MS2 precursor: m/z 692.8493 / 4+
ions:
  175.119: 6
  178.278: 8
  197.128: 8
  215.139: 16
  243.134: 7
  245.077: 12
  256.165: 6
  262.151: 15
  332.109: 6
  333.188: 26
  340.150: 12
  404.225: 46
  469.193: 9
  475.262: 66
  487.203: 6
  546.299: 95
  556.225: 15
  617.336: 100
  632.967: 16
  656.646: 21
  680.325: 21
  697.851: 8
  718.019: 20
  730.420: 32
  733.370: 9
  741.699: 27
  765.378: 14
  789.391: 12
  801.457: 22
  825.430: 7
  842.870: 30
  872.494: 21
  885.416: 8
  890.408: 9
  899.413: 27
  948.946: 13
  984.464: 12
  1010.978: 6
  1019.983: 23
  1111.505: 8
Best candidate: ELDESPDGIHTFLDDIVAALAAAAASR (prob. 0.99)
Formula: C120H190N32O43 | Backbone bonds with an ion: 14 of 26 | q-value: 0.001 | Protein match: Uncharacterized protein YpjQ (ypjQ, P54173) | Measured neutral mass: 2767.368 Da
Peaks accounted for: y1 +R 175.12, y2 +S 262.15, y3 +A 333.19, y4 +A 404.23, y5 +A 475.26, y6 +A 546.30, y7 +A 617.34, y8 +L 730.42, y9 +A 801.46, y10 +A 872.49, b2 +EL 243.13, b4 +DE 487.20, b15++ 842.87, b16++ +I 899.41, b17++ +V 948.95, b18++ +A 984.46, b19++ +A 1019.98, b3-H2O 340.15, b4-H2O 469.19, b5-H2O 556.23, b16-H2O++ 890.41, b19-H2O++ 1010.98, a2 215.14, int DE 245.08, int AAL 256.17, int DES 332.11

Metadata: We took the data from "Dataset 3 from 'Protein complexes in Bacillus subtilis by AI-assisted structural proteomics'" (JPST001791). In terms of species, the sample is from Bacillus subtilis subsp. subtilis str. 168. The sample: strain: 168; material: cells, soluble proteome; treatment: in-cell crosslinking with DSSO; extract: crosslinked peptides enriched by cation exchange and size exclusion chromatography. The protease here was trypsin. Measurements were performed with Orbitrap Fusion Lumos as the instrument.